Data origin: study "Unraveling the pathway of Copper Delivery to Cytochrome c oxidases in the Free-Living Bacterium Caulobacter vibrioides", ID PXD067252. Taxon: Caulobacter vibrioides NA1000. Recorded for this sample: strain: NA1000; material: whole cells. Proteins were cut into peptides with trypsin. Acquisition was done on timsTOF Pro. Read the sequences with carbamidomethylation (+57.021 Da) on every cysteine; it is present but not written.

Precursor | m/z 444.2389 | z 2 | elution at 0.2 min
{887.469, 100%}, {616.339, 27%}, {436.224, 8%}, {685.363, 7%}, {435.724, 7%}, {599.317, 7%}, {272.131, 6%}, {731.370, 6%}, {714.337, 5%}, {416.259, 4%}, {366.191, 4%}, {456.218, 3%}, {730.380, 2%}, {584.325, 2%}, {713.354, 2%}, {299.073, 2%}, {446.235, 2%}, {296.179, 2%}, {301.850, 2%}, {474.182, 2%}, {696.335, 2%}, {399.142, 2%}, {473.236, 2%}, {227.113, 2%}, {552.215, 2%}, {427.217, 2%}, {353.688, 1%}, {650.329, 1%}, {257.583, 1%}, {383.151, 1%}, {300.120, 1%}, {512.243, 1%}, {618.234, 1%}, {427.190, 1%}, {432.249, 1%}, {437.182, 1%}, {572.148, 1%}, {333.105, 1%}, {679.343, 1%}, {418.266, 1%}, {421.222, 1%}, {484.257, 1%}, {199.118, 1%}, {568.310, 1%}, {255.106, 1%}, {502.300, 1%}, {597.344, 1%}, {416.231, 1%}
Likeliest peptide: RDPSKER
Conf.: high
Runners-up: nothing close
Chemical formula: C35H62N14O13
Monoisotopic mass: 886.4621 Da
Precursor error: +1.3 ppm
Intensity explained: 76%
Bond coverage: 5 of 6
Source protein: TonB accessory protein exbD (exbD, A0A0H3C9Q8)
Location: 100-106
Protein's organism: Caulobacter vibrioides
Measured neutral mass: 886.463 Da
Residues the ladder does not order: P3-S4
Fragment annotation:
y3: 432.249
y5: 616.339
y6: 731.370
y6 2+: 366.191
b2: 272.131
b4: 456.218
b5: 584.325
b6: 713.354
y5-NH3: 599.317
y6-NH3: 714.337
b2-NH3: 255.106
b6-NH3: 696.335
a6: 685.363
precursor-NH3 2+: 435.724
precursor: 887.469
DPS internal: 300.120